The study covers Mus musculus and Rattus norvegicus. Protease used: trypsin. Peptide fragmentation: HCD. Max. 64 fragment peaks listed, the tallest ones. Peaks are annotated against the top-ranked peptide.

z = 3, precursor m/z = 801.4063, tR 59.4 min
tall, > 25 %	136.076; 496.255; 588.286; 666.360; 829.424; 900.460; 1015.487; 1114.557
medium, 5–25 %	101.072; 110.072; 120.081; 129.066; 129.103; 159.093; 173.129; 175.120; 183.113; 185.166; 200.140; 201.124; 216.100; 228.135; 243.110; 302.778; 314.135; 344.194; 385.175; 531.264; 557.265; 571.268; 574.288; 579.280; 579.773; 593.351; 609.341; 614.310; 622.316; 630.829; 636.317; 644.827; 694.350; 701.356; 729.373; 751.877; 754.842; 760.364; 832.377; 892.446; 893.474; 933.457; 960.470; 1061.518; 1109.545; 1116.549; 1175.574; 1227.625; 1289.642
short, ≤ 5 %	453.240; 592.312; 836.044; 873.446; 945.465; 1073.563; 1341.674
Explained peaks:
y1	175.120
y4	496.255
y5	609.341
y6	666.360
y7	829.424
y8	900.460
y9	1015.487
y10	1114.557
y12	1341.674
b2	216.100
b3	344.194
b5	592.312
b6	729.373
b8	933.457
b9	1061.518
b9^2+	531.264
b10	1175.574
b10^2+	588.286
b11^2+	644.827
b13^2+	751.877
b10-H2O^2+	579.280
b10-NH3^2+	579.773
b11-NH3^2+	636.317
b17-NH3^2+	945.465
internal-NI-CO	200.140
internal-NI	228.135
internal-QN	243.110
imm(Q)	101.072
imm(H)	110.072
imm(F)	120.081
imm(Y)	136.076
First choice: TNKFTHGFQNIVDAYGIGTYR
Est. probability: 99%
Mods: none
Formula: C109H160N30O32
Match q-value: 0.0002
Precursor neutral mass: 2401.197 Da